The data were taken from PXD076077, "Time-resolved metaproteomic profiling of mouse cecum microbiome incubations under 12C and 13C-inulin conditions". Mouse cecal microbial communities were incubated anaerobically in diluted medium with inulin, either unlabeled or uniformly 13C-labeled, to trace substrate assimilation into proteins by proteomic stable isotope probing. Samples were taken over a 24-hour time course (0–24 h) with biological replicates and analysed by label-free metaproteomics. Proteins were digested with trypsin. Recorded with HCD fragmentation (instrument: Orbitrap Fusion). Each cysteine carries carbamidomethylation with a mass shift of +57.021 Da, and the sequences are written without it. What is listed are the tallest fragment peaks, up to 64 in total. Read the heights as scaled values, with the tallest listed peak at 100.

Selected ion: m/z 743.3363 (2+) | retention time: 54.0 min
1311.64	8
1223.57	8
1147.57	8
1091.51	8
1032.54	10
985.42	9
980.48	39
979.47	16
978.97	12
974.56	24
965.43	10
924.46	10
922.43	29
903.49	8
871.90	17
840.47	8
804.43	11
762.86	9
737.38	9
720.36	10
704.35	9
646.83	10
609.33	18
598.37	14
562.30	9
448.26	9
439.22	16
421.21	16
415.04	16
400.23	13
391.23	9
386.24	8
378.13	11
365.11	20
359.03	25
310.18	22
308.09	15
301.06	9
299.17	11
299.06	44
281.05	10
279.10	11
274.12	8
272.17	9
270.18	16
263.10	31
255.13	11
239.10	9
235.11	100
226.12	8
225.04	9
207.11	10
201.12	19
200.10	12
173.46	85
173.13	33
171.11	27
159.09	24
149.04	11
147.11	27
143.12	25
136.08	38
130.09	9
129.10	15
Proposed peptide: DFDQGWQGIEYK
Probability: 99%
Precursor error: +0.6 ppm
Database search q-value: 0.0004
Precursor neutral mass: 1484.658 Da
Explained peaks: 129.10 y1-H2O, 130.09 y1-NH3, 136.08 Imm-Y, 147.11 y1, 159.09 Imm-W, 235.11 a2, 263.10 b2, 299.17 internal QGI, 310.18 y2, 378.13 b3, 421.21 y3-H2O, 439.22 y3, 609.33 y5, 720.36 y6-NH3, 737.38 y6, 980.48 y8, 1091.51 y9-NH3, 1223.57 y10